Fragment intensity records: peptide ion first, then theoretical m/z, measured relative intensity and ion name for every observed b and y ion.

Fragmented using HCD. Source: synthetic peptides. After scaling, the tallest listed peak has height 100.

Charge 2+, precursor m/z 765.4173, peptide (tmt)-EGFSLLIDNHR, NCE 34
- 175.119  63 [y1+]
- 312.178  10 [y2+]
- 359.213  33 [b1+]
- 416.234  18 [b2+]
- 426.221  100 [y3+]
- 541.248  12 [y4+]
- 563.303  15 [b3+]
- 650.335  24 [b4+]
- 654.332  8 [y5+]
- 678.361  15 [b10++]
- 763.419  21 [b5+]
- 767.416  9 [y6+]
- 876.503  40 [b6+]
- 967.532  21 [y8+]
- 989.587  15 [b7+]
- 1104.614  54 [b8+]
- 1171.622  26 [y10+]
- 1218.657  16 [b9+]
- 1355.716  10 [b10+]

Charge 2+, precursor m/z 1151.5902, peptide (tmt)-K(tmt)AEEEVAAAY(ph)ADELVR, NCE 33
- 175.119  66 [y1+]
- 274.187  15 [y2+]
- 387.271  25 [y3+]
- 516.314  100 [y4+]
- 587.428  45 [b1+]
- 631.341  9 [y5+]
- 643.871  3 [b8++]
- 658.465  17 [b2+]
- 679.390  7 [b9++]
- 702.378  5 [y6+]
- 787.508  18 [b3+]
- 800.905  4 [b10++]
- 836.423  6 [b11++]
- 893.937  14 [b12++]
- 916.550  19 [b4+]
- 945.408  7 [y7+]
- 958.458  26 [b13++]
- 1015.000  15 [b14++]
- 1016.445  15 [y8+]
- 1045.593  27 [b5+]
- 1064.534  14 [b15++]
- 1087.482  20 [y9+]
- 1144.661  27 [b6+]
- 1158.519  20 [y10+]
- 1215.698  21 [b7+]
- 1257.588  13 [y11+]
- 1286.736  15 [b8+]
- 1357.773  9 [b9+]
- 1386.630  6 [y12+]
- 1515.673  7 [y13+]
- 1600.802  5 [b10+]
- 1715.752  12 [y15+]
- 1786.866  17 [b12+]
- 1915.909  6 [b13+]

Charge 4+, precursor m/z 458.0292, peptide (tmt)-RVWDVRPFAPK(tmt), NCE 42
- 193.639  16 [b1++]
- 237.168  19 [y2++]
- 336.213  5 [b3++]
- 347.877  4 [b6+++]
- 376.276  67 [y1+]
- 380.228  3 [b7+++]
- 386.271  7 [b1+]
- 393.727  84 [b4++]
- 429.250  5 [b8+++]
- 443.261  15 [b5++]
- 452.929  5 [b9+++]
- 472.798  3 [y6++]
- 473.328  100 [y2+]
- 485.280  3 [b10+++]
- 521.311  4 [b6++]
- 522.332  35 [y7++]
- 544.366  16 [y3+]
- 569.838  2 [b7++]
- 579.845  9 [y8++]
- 643.372  5 [b8++]
- 672.885  4 [y9++]
- 678.891  4 [b9++]
- 691.434  4 [y4+]
- 722.419  3 [y10++]
- 727.417  3 [b10++]
- 786.446  23 [b4+]
- 788.487  10 [y5+]
- 885.514  6 [b5+]

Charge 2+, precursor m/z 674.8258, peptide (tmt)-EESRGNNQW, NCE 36
- 205.097  13 [y1+]
- 333.156  7 [y2+]
- 359.213  49 [b1+]
- 366.198  22 [b4++]
- 394.709  5 [b5++]
- 451.730  12 [b6++]
- 488.255  74 [b2+]
- 508.752  63 [b7++]
- 572.781  91 [b8++]
- 575.287  40 [b3+]
- 618.263  11 [y5+]
- 731.389  11 [b4+]
- 788.410  11 [b5+]
- 861.396  100 [y7+]
- 902.453  13 [b6+]
- 990.439  69 [y8+]
- 1016.496  23 [b7+]
- 1144.554  10 [b8+]

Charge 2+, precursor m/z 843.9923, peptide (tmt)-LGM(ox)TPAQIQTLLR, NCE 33
- 175.119  67 [y1+]
- 343.254  78 [b1+]
- 400.276  22 [b2+]
- 547.311  22 [b3+]
- 648.359  22 [b4+]
- 816.449  22 [b6+]
- 944.507  22 [b7+]
- 1039.626  100 [y9+]
- 1140.674  22 [y10+]

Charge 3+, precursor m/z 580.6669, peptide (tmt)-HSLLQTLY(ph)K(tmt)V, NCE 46
- 184.118  5 [b1++]
- 227.634  17 [b2++]
- 284.176  7 [b3++]
- 367.229  40 [b1+]
- 454.261  100 [b2+]
- 455.271  18 [b6++]
- 475.344  31 [y2+]
- 567.345  70 [b3+]
- 680.429  26 [b4+]
- 718.374  38 [y3+]
- 808.488  5 [b5+]
- 831.458  8 [y4+]
- 932.506  5 [y5+]

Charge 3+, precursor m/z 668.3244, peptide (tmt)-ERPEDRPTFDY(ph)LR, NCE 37
- 175.119  100 [y1+]
- 258.161  4 [b2++]
- 288.203  7 [y2+]
- 359.213  17 [b1+]
- 371.208  11 [b4++]
- 428.722  60 [b5++]
- 496.218  8 [y7++]
- 506.772  48 [b6++]
- 515.314  14 [b2+]
- 531.233  73 [y3+]
- 574.268  52 [y8++]
- 631.782  42 [y9++]
- 646.260  10 [y4+]
- 679.357  9 [b9++]
- 736.870  67 [b10++]
- 741.409  20 [b4+]
- 744.830  14 [y11++]
- 793.328  12 [y5+]
- 856.436  33 [b5+]
- 858.385  18 [b11++]
- 894.376  13 [y6+]
- 914.927  14 [b12++]
- 991.428  41 [y7+]
- 1147.530  5 [y8+]

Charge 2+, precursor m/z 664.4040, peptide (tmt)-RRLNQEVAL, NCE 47
- 132.102  50 [y1+]
- 203.139  43 [y2+]
- 385.253  100 [b4++]
- 386.271  27 [b1+]
- 449.283  37 [b5++]
- 513.804  100 [b6++]
- 563.338  13 [b7++]
- 769.499  13 [b4+]
- 942.537  10 [y8+]

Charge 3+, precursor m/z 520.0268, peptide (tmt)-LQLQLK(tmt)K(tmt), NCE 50
- 343.254  77 [b1+]
- 367.270  3 [y2++]
- 376.276  60 [y1+]
- 423.812  2 [y3++]
- 471.313  100 [b2+]
- 487.842  2 [y4++]
- 544.384  4 [y5++]
- 584.397  34 [b3+]
- 608.413  2 [y6++]
- 712.456  45 [b4+]
- 733.534  8 [y2+]
- 825.540  11 [b5+]
- 846.618  5 [y3+]
- 974.676  3 [y4+]
- 1087.760  2 [y5+]

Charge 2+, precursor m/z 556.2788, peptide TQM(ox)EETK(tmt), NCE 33
- 230.114  100 [b2+]
- 376.276  49 [y1+]
- 377.149  14 [b3+]
- 441.726  41 [y5++]
- 477.323  88 [y2+]
- 606.366  75 [y3+]
- 735.409  80 [y4+]
- 882.444  66 [y5+]